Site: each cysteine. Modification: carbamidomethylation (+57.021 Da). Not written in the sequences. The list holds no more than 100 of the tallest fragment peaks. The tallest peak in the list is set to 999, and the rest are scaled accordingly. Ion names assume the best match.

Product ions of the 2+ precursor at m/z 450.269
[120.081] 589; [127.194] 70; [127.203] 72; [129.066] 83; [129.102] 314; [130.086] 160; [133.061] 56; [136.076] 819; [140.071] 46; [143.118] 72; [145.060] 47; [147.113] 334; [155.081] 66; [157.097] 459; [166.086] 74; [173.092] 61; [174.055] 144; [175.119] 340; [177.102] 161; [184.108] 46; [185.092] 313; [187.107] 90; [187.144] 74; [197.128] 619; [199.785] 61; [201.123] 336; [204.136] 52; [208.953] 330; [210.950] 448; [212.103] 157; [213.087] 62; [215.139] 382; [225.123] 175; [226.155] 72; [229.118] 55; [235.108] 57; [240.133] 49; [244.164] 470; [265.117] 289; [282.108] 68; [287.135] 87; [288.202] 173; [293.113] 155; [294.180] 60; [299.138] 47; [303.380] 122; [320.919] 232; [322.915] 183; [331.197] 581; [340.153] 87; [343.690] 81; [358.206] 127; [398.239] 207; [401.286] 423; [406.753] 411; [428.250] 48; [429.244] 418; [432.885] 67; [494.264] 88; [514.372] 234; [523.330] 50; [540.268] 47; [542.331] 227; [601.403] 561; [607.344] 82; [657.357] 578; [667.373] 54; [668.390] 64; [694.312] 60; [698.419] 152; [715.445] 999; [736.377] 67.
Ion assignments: 175.12 [y1 +R], 288.20 [y2 +I], 401.29 [y3 +I], 514.37 [y4 +I], 601.40 [y5 +S], 715.45 [y6 +N], 406.75 [y7^2 +P], 185.09 [b2 +SP], 299.14 [b3 +N], 698.42 [y6-17], 398.24 [y7-17^2], 282.11 [b3-17], 157.10 [a2], 428.25 [int. NSII]
Assignment: SPNSIIIR
Reliability: 99%
Mods: none | Chemical formula: C39H70N12O12 | Share of listed intensity explained: 30% | Stretches of unproven order: none

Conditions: Proteolysis was carried out with trypsin. Tandem mass spectra were obtained by HCD.